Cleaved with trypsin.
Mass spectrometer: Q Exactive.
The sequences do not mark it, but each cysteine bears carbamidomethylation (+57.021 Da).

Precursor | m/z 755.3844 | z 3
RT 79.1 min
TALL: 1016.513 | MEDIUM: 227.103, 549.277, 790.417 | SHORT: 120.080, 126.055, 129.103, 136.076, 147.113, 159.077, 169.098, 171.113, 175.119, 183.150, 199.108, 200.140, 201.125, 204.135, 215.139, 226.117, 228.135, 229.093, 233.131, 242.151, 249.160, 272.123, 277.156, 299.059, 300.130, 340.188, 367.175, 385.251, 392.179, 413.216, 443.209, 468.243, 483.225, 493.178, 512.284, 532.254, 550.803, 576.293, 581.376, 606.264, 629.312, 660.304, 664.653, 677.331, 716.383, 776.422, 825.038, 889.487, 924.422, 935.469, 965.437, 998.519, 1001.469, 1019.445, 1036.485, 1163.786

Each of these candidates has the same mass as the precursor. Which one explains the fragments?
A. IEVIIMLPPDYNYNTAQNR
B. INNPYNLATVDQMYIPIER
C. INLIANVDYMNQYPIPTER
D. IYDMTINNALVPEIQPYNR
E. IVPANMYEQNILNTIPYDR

Best fit: D
b and y ions that find a matching peak: 1 for A, 2 for B, 2 for C, 9 for D and 1 for E.

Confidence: high, 99%
Fragment matches: y(1) +R (175.12), y(4) +PYN (549.28), y(5) +Q (677.33), y(6) +I (790.42), y(8) +PE (1016.51), b(2) +IY (277.16), b(3) +D (392.18), b(8) (965.44), b(9) +A (1036.49), y(4)-NH3 (532.25), y(5)-NH3 (660.30), b(5)-H2O (606.26), b(9)-NH3 (1019.45), a(2) (249.16), int. PE-CO (199.11), int. IN-CO (200.14), int. TI (215.14), int. QP (226.12), int. PE (227.10), int. IN (228.14), int. NN (229.09), int. IQ (242.15), int. NNA (300.13), int. PEI (340.19), int. INNA (413.22), int. PEIQ (468.24), imm Y (136.08)